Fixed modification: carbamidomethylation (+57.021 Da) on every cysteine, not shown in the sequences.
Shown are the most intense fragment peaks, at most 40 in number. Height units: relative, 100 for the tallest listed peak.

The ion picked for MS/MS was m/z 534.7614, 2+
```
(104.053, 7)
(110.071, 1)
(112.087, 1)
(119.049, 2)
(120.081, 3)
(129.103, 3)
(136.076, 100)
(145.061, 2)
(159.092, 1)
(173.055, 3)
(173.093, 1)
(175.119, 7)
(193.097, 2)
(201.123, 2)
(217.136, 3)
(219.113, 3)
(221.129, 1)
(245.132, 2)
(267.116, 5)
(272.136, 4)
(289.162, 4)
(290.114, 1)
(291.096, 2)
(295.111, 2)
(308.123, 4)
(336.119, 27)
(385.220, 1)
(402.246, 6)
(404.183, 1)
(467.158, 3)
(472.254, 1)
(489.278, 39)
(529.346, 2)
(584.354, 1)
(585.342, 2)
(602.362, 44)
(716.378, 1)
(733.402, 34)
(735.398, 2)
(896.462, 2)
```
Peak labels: 175.119 y1; 289.162 y2; 402.246 y3; 489.278 y4; 602.362 y5; 733.402 y6; 896.462 y7; 173.055 b2; 336.119 b3; 467.158 b4; 272.136 y2-NH3; 385.220 y3-NH3; 472.254 y4-NH3; 584.354 y5-H2O; 716.378 y6-NH3; 145.061 a2; 308.123 a3; 201.123 internal-LS; 217.136 internal-ML-CO; 245.132 internal-ML; 267.116 internal-YM-CO; 295.111 internal-YM; 104.053 imm. M; 112.087 imm. R-NH3; 136.076 imm. Y
Putative peptide: DGYMLSLNR
Assignment confidence: high
Lower-ranked matches: n/a
Modifications: none | Monoisotopic mass: 1067.5070 Da | Mass error: +1.2 ppm | Bond coverage: 7 of 8 | Neutral mass: 1067.508 Da | Order taken from the database: D1-G2

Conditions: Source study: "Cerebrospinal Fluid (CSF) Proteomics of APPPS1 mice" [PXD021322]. Organism of origin: Mus musculus. Sample conditions: material: cerebrospinal fluid; time: adult. Digestion was done with trypsin. Instrument = Q Exactive; fragmentation = HCD.